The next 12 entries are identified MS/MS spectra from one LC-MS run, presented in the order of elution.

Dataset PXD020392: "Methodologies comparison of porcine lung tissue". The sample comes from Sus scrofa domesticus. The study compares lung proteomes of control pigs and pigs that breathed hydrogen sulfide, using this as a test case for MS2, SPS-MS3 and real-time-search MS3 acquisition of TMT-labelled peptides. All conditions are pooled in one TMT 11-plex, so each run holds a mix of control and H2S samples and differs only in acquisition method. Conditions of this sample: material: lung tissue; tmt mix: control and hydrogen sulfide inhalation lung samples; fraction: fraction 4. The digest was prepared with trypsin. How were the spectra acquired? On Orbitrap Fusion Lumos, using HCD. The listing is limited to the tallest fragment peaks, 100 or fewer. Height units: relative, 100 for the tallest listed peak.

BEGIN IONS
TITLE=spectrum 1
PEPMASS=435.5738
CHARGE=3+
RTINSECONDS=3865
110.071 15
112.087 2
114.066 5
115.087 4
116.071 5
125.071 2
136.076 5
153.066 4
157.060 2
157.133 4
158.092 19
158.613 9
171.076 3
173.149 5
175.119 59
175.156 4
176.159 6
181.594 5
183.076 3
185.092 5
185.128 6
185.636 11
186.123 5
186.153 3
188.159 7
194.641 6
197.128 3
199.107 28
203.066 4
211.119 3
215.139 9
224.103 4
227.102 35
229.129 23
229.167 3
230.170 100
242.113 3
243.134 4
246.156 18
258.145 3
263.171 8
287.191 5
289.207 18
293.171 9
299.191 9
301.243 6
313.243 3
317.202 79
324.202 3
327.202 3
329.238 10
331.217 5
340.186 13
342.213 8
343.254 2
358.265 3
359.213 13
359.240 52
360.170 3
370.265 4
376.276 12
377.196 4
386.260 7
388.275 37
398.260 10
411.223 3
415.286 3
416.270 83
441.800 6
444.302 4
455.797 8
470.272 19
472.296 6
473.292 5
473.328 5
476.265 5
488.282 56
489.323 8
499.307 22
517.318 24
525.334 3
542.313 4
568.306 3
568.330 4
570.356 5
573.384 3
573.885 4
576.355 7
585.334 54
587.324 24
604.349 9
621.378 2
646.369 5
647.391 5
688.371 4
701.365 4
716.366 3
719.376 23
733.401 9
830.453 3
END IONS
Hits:
1) (tmt)-SVTSDPELAR at M+1 (prob. 99%)
Elemental formula: C52[13C]4H95N14[15N]O20
Fragment ions: cleaved tag (230.170) | b2 (416.270) | b1 (317.202) | y1 (175.119) | y4 (488.282) | y5 (585.334) | y3 (359.240) | a2 (388.275) | int PE (227.102) | int PE-CO (199.107) | b3 (517.318) | y2-NH3 (229.129) | b5 (719.376) | b3-H2O (499.307) | y4-H2O (470.272) | y1-NH3 (158.092) | a1 (289.207) | y2 (246.156) | int PEL (340.186) | b2-H2O (398.260) | int EL-CO (215.139) | y5^2 (293.171) | b4 (604.349) | y3-NH3 (342.213) | a3 (489.323) | a4 (576.355) | int LA (185.128) | b5-H2O (701.365) | int SD (203.066) | int LA-CO (157.133) | int EL (243.134) | int PELA (411.223) | y5-NH3 (568.306) | immonium R-NH3 (112.087)

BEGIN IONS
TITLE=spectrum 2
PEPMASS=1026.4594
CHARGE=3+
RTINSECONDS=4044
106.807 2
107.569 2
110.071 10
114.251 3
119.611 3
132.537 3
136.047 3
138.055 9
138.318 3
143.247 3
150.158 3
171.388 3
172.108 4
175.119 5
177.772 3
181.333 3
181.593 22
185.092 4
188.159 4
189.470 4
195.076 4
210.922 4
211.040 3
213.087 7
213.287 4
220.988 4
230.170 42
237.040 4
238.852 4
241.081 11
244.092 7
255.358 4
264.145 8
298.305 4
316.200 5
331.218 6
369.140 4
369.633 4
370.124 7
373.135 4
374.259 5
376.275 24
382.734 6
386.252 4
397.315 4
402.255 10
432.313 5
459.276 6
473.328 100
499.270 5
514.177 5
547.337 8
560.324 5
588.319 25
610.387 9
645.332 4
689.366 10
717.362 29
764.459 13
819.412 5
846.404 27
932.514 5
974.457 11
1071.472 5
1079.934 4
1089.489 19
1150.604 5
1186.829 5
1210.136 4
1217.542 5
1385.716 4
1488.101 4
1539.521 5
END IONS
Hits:
1) (tmt)-TAGEEEQDQEEEEEM(ox)TDSPGHPK(tmt) at M+1 (prob. 99%)
Elemental formula: C119[13C]8H196N30[15N]2O54S
Fragment ions: y2 (473.328) | cleaved tag (230.170) | b5 (717.362) | b6 (846.404) | b4 (588.319) | y1 (376.275) | b8 (1089.489) | y5 (764.459) | b7 (974.457) | b2 (402.255) | immonium H (110.071) | a5 (689.366) | y3 (610.387) | int QD (244.092) | b3 (459.276) | b1 (331.218) | y5^2 (382.734) | y9-CH4SO (1150.604) | a2 (374.259) | b9 (1217.542) | a4 (560.324) | b8-H2O (1071.472) | int EQD (373.135) | int SP (185.092)

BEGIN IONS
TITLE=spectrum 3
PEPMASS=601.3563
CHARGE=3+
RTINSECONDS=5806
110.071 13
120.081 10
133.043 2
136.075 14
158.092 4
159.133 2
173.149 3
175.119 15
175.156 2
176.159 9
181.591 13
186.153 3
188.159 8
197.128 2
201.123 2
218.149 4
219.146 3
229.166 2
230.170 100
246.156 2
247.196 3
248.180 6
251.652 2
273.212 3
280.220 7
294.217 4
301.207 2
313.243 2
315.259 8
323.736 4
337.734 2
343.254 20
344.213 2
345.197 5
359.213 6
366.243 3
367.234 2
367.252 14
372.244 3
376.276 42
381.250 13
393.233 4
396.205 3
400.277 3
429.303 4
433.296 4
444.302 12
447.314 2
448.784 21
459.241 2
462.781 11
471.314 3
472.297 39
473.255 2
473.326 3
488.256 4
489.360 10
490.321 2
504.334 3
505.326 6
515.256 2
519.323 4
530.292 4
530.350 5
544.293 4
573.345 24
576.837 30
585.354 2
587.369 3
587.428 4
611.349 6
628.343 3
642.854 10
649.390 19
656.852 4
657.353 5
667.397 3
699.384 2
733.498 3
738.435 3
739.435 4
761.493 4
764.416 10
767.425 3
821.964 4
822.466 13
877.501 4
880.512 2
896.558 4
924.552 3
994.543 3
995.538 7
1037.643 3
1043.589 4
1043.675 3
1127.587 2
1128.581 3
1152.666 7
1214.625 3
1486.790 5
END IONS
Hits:
1) (tmt)-K(tmt)SSYLDC(cam)IK(tmt) at M+1 (prob. 99%)
Elemental formula: C72[13C]12H140N15[15N]3O22S
Fragment ions: cleaved tag (230.170) | y1 (376.276) | b6^2 (576.837) | y3 (649.390) | immonium Y (136.075) | b3^2 (381.250) | b4^2 (462.781) | y2 (489.360) | y4 (764.416) | b6 (1152.666) | b7^2 13C (657.353) | a4 (896.558) | b1 (587.428) | b5^2 (519.323) | b1^2 (294.217) | b7^2 (656.852) | b3 (761.493) | y5 (877.501) | b5 (1037.643) | b3-H2O^2 (372.244) | y8 (1214.625) | b4 (924.552) | a3 (733.498) | y7 13C (1128.581) | immonium C(cam) (133.043) | b2^2 (337.734) | y7 (1127.587)

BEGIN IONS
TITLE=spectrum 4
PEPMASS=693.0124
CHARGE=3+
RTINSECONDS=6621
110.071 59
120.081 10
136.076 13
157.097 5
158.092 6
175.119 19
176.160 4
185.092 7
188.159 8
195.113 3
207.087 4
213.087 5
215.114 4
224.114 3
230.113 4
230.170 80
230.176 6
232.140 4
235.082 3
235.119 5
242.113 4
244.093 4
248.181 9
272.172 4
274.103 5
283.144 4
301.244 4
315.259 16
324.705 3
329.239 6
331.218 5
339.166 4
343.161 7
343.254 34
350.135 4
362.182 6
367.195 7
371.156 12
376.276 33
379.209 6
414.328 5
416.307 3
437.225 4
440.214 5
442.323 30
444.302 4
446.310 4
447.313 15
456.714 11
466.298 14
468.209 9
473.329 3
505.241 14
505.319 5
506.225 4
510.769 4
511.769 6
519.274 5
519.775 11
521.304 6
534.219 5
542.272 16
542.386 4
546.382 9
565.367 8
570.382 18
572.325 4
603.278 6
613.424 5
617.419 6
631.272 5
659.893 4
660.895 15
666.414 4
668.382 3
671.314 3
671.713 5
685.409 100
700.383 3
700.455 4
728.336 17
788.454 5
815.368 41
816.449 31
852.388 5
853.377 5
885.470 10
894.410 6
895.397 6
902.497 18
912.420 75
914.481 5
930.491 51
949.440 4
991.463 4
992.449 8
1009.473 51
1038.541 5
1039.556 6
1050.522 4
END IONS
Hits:
1) (tmt)-LVQDMNHPPSGEYFGR at M+1 (prob. 99%)
Elemental formula: C89[13C]4H139N24[15N]O27S
Fragment ions: b4 (685.409) | cleaved tag (230.170) | y8 (912.420) | immonium H (110.071) | y9 (1009.473) | b6 (930.491) | y7 (815.368) | b1 (343.254) | b5 (816.449) | b2 (442.323) | y1 (175.119) | b3 (570.382) | a6 (902.497) | y6 (728.336) | y4 (542.272) | a1 (315.259) | y9^2 (505.241) | immonium Y (136.076) | int PSGE (371.156) | y8^2 (456.714) | immonium F (120.081) | int PPSGE (468.209) | y9-NH3 (992.449) | int PS (185.092) | int VQD (343.161) | y1-NH3 (158.092) | y8-NH3 (895.397) | y3 (379.209) | y3-NH3 (362.182) | y8-H2O (894.410) | int SGE (274.103) | int HP (235.119) | int PS-CO (157.097) | a2 (414.328) | a5 (788.454) | int PSGEY (534.219) | int PPSGEY (631.272) | y9-H2O (991.463) | y2 (232.140) | int QD (244.093) | a3 (542.386) | int GEY (350.135) | y2-NH3 (215.114) | int PSG (242.113) | b7-NH3 (1050.522) | int PPSG (339.166) | y5 (671.314) | b4-NH3 (668.382) | int PP (195.113)

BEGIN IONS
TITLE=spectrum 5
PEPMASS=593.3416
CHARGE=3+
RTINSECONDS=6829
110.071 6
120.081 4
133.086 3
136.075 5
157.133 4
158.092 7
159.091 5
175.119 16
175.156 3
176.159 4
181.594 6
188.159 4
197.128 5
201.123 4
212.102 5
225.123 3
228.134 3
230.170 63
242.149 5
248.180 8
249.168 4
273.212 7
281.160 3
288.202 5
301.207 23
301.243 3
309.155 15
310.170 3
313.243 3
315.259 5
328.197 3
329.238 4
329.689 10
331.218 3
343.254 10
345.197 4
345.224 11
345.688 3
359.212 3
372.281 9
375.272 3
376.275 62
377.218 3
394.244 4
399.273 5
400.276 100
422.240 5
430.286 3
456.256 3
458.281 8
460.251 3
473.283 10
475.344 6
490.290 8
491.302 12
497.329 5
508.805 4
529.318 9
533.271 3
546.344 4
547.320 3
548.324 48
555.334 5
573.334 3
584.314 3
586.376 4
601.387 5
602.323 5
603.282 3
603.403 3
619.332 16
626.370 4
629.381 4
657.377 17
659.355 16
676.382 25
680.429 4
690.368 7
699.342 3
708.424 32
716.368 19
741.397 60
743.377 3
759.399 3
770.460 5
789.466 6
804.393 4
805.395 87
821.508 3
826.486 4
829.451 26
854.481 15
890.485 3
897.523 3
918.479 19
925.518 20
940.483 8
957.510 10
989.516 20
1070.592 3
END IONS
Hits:
1) (tmt)-AVPPNLQLNEQGLR (prob. 99%)
Elemental formula: C75[13C]4H133N22[15N]O23 | Termini: one end was not made by the enzyme
Fragment ions: b2 (400.276) | cleaved tag (230.170) | b5 (708.424) | y7 (829.451) | b1 (301.207) | y6 (716.368) | y1 (175.119) | int PPN (309.155) | y3 (345.224) | y4 (473.283) | y8 (957.510) | a2 (372.281) | y8-NH3 (940.483) | y1-NH3 (158.092) | a1 (273.212) | y2 (288.202) | int PPNL (422.240) | y5 (602.323) | b3 (497.329) | a5 (680.429) | y12^3 (460.251) | y6-NH3 (699.342) | b6 (821.508) | y3-NH3 (328.197) | y9 (1070.592) | y5-H2O (584.314) | y4-NH3 (456.256)

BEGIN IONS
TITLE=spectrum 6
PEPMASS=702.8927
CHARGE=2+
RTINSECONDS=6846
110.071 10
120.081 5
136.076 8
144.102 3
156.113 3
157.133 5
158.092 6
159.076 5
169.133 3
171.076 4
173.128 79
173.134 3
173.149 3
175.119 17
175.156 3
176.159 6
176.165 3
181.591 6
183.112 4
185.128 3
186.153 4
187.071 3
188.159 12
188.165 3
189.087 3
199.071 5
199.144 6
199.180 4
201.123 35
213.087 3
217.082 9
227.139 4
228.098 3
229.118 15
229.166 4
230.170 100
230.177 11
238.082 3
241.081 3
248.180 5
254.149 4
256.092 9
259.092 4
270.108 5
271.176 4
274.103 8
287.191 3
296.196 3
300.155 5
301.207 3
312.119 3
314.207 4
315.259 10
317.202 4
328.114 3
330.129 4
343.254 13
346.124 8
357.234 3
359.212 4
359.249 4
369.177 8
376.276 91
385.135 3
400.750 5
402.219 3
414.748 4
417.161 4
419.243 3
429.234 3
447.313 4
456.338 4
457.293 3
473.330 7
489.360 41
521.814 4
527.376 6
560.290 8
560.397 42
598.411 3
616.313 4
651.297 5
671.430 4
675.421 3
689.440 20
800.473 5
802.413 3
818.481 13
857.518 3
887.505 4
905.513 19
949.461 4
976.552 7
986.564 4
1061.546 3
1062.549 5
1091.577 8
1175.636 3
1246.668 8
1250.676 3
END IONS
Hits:
1) SLLDASEEAIK(tmt) (prob. 99%)
Elemental formula: C58[13C]4H106N13[15N]O22
Fragment ions: cleaved tag (230.170) | y1 (376.276) | a2 (173.128) | y3 (560.397) | y2 (489.360) | b2 (201.123) | y4 (689.440) | y6 (905.513) | int LD (229.118) | y5 (818.481) | int DAS-H2O (256.092) | int SE (217.082) | int DAS (274.103) | int SEE (346.124) | y8 (1091.577) | y7 (976.552) | int AI-CO (157.133) | y5-H2O (800.473) | int LDA (300.155) | int SE-H2O (199.071) | int AS (159.076) | y4-H2O (671.430) | b2-H2O (183.112) | int EE (259.092) | int EEA (330.129) | y6-H2O (887.505) | y1-NH3 (359.249) | b3 (314.207) | int ASEE (417.161) | int EE-H2O (241.081) | int DA (187.071) | int AI (185.128) | int EEA-H2O (312.119) | int SE-CO (189.087) | int SEE-H2O (328.114) | b4 (429.234) | b3-H2O (296.196)

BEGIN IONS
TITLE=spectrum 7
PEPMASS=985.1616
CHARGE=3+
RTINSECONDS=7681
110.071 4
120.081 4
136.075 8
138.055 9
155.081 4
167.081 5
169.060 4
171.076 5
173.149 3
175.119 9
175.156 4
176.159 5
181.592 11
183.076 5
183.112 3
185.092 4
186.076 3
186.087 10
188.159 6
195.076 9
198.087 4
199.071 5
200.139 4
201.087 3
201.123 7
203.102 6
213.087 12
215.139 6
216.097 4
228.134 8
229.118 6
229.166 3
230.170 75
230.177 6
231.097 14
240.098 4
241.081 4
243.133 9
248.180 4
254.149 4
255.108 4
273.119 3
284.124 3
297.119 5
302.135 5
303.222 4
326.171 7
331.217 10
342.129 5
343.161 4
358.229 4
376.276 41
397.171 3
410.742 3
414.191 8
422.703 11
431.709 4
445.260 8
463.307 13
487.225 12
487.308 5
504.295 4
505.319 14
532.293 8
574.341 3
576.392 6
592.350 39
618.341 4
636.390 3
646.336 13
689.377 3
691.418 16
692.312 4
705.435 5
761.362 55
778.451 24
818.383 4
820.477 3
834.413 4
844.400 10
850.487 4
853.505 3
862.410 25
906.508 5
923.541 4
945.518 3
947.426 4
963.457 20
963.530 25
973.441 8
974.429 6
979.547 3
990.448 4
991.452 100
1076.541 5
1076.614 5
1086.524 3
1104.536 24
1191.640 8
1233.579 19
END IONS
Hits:
1) (tmt)-TNSNDTELETEANLDIGQSVSEK(tmt) at M+1 (prob. 98%)
Elemental formula: C116[13C]8H204N30[15N]2O50
Fragment ions: b7 (991.452) | cleaved tag (230.170) | b5 (761.362) | y1 (376.276) | y3 (592.350) | b6 (862.410) | y7 (963.530) | b8 (1104.536) | y5 (778.451) | a7 (963.457) | b9 (1233.579) | y4 (691.418) | y2 (505.319) | int TE (231.097) | b4 (646.336) | int TE-H2O (213.087) | b6-H2O (844.400) | b1 (331.217) | int AN (186.087) | int EL (243.133) | b2 (445.260) | b7-H2O (973.441) | b3 (532.293) | int NL (228.134) | y9 (1191.640) | int LD-CO (201.123) | b7-NH3 (974.429) | int LD (229.118) | int TE-CO (203.102) | int EL-CO (215.139) | a8 (1076.541) | int TEA (302.135) | y8 (1076.614) | int EA-H2O (183.076) | y6 (906.508) | y2-H2O (487.308) | a6 (834.413) | int NLD (343.161) | a4 (618.341) | a3 (504.295) | int QS (216.097) | int NL-CO (200.139) | int GQS-H2O (255.108) | int QS-H2O (198.087) | a1 (303.222) | int TEA-H2O (284.124) | int GQS (273.119) | y7-H2O (945.518) | b8-H2O (1086.524) | y3-H2O (574.341) | int EA (201.087)

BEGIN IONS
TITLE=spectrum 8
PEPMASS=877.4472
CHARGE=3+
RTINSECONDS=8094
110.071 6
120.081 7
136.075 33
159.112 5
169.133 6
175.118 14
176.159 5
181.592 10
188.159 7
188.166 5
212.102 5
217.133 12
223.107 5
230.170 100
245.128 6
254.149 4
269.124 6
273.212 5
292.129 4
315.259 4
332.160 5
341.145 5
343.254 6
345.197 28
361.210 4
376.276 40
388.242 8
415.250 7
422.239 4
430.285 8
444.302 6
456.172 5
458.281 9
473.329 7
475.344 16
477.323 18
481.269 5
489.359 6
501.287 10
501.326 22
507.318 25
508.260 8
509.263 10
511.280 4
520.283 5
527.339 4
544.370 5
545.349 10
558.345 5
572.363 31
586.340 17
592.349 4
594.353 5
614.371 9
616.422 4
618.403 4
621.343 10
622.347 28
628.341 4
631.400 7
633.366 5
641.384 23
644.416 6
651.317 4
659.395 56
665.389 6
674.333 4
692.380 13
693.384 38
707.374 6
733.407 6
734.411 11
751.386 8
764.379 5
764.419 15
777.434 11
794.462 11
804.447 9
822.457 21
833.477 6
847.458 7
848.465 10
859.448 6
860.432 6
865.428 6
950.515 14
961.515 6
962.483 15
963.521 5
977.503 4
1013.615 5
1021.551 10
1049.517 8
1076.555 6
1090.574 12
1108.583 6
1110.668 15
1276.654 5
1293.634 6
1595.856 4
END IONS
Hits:
1) (tmt)-GTLASYQASVEPFSPNEDMK(tmt) at M+1 (prob. 99%)
Elemental formula: C110[13C]8H183N25[15N]2O38S
Fragment ions: cleaved tag (230.170) | b5 (659.395) | y1 (376.276) | immonium Y (136.075) | b4 (572.363) | y3 (622.347) | y2 (507.318) | b5-H2O (641.384) | b3 (501.326) | b6 (822.457) | y6 (962.483) | b7 (950.515) | b9-H2O (1090.574) | a6 (794.462) | b8 (1021.551) | b6-H2O (804.447) | y4 (751.386) | b2 (388.242) | y7 (1049.517) | immonium F (120.081) | a3 (473.329) | a5 (631.400) | b9 (1108.583) | y9 (1293.634) | y5 (865.428) | int PFS (332.160) | int PNED (456.172) | a4 (544.370) | int PNE (341.145)

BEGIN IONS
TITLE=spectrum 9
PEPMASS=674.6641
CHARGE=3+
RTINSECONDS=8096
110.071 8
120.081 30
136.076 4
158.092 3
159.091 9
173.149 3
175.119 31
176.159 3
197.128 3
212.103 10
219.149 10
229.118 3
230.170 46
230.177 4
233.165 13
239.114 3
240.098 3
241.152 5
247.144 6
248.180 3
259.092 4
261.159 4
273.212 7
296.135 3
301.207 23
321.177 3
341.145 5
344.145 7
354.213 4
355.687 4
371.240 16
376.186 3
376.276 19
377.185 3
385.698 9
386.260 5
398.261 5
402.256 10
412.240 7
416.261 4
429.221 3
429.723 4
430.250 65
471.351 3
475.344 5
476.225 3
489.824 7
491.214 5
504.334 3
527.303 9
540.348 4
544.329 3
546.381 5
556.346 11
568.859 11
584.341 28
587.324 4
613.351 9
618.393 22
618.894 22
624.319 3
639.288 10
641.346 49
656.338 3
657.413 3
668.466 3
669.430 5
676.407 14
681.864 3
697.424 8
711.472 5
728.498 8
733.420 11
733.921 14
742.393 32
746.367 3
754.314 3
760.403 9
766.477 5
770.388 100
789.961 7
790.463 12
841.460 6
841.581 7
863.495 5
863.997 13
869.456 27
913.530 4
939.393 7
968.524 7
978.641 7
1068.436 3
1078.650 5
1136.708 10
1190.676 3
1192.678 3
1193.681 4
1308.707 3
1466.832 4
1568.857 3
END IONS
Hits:
1) (tmt)-APWIQQEGQDYWDR at M+1 (prob. 99%)
Elemental formula: C89[13C]4H130N23[15N]O27
Fragment ions: cleaved tag (230.170) | y1 (175.119) | b3 (584.341) | b1 (301.207) | a3 (556.346) | y4 (639.288) | immonium W (159.091) | b4 (697.424) | y7 (939.393) | a1 (273.212) | a4 (669.430) | b2 (398.261) | immonium Y (136.076) | y8 (1068.436) | y5 (754.314) | y3 (476.225) | y1-NH3 (158.092)

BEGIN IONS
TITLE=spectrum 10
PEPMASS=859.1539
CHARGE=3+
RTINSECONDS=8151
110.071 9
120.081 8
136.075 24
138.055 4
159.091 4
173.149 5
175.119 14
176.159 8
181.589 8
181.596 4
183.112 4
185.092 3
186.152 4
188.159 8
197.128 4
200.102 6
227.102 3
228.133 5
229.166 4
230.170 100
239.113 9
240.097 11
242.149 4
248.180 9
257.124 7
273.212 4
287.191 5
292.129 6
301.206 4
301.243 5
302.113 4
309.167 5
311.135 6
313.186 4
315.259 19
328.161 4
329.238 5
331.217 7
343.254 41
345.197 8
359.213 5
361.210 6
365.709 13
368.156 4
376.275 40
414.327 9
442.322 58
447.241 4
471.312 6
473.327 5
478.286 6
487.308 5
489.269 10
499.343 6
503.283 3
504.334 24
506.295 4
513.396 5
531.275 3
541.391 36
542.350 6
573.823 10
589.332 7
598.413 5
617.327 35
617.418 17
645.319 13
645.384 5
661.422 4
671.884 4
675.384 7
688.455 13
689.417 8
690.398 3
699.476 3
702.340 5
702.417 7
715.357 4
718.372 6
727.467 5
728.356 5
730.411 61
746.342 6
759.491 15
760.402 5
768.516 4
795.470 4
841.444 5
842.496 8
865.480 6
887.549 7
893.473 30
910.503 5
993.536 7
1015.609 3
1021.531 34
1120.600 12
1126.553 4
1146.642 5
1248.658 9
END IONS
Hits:
1) (tmt)-MQQLYQVQLAQQQAALQK(tmt) (prob. 99%)
Elemental formula: C108[13C]8H193N29[15N]2O32S | Termini: one end was not made by the enzyme
Fragment ions: cleaved tag (230.170) | b4 (730.411) | y1 (376.275) | b3 (617.327) | b6 (1021.531) | b5 (893.473) | immonium Y (136.075) | y2 (504.334) | y3 (617.418) | y5 (759.491) | y4 (688.455) | b7 (1120.600) | b2 (489.269) | b8 (1248.658) | a6 (993.536) | a3 (589.332) | y6 (887.549) | a4 (702.417) | b1 (361.210) | a5 (865.480) | y2-NH3 (487.308) | int QLA (313.186) | int AQQ (328.161) | y7 (1015.609)

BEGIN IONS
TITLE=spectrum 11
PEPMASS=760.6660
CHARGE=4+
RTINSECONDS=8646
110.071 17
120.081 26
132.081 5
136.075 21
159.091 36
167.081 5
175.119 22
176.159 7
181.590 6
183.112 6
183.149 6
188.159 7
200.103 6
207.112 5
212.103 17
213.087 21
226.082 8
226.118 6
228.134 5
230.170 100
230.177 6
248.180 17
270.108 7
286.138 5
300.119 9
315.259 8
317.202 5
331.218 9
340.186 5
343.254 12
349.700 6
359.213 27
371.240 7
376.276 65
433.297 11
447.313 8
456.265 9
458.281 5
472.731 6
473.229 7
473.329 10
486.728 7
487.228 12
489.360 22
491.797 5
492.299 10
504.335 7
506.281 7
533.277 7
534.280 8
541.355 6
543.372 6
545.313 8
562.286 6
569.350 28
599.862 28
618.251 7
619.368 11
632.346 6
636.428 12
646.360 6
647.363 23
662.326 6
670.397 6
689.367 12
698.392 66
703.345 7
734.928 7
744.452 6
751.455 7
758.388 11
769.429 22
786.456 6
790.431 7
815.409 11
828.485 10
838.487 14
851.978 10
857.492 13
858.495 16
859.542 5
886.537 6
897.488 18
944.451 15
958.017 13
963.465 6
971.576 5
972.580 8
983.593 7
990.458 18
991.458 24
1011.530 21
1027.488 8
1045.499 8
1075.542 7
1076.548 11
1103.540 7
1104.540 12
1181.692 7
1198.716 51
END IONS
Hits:
1) (tmt)-EPLEAQNIPDSFGNVPLEMK(tmt)PVR at M+1 (prob. 99%)
Elemental formula: C130[13C]8H222N32[15N]2O40S
Fragment ions: cleaved tag (230.170) | b4 (698.392) | y8 (1198.716) | b3 (569.350) | y8^2 (599.862) | b1 (359.213) | immonium F (120.081) | y1 (175.119) | b5 (769.429) | b7 (1011.530) | b6 (897.488) | y15^2 (958.017) | y13^2 (851.978) | int PLEMK(tmt) (828.485) | int PDS (300.119) | a1 (331.218) | b2 (456.265) | y8-NH3 (1181.692) | y11^2 (734.928) | int PDSFGN (618.251) | y3 (371.240) | a3 (541.355) | a4 (670.397) | int PLE (340.186) | y5 (859.542)

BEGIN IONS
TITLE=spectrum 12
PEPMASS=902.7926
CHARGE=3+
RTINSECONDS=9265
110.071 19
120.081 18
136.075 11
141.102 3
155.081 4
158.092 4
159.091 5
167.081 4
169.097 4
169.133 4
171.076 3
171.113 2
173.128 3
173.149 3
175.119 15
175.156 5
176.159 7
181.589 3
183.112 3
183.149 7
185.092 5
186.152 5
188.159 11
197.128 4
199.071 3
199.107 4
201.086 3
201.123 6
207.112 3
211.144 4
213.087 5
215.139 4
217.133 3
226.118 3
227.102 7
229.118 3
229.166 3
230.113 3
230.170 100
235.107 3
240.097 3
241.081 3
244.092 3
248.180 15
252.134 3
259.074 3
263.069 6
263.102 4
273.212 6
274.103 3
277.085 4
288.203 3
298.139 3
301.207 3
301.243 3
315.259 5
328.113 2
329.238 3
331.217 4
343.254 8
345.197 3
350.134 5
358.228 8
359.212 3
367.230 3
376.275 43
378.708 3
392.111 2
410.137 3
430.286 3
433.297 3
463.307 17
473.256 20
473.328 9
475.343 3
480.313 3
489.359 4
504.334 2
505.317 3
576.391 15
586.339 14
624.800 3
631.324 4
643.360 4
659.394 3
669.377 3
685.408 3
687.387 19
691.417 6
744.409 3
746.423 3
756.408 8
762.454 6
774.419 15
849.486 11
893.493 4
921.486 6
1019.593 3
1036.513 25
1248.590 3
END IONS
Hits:
1) (tmt)-QDLTSFDM(ox)ELSSSGISADLSK(tmt) at M+1 (prob. 99%)
Elemental formula: C109[13C]8H191N25[15N]2O43S
Fragment ions: cleaved tag (230.170) | y1 (376.275) | b7 (1036.513) | b2 (473.256) | b4 (687.387) | immonium F (120.081) | y2 (463.307) | b5 (774.419) | y3 (576.391) | b3 (586.339) | y6 (849.486) | b1 (358.228) | b5-H2O (756.408) | y5 (762.454) | y4 (691.417) | b6 (921.486) | int SFD (350.134) | a6 (893.493) | y8 (1019.593) | b9-CH4SO (1248.590) | int FDM(ox) (410.137) | b4-H2O (669.377) | a5 (746.423) | int SAD (274.103) | a4 (659.394) | int DM(ox)E (392.111)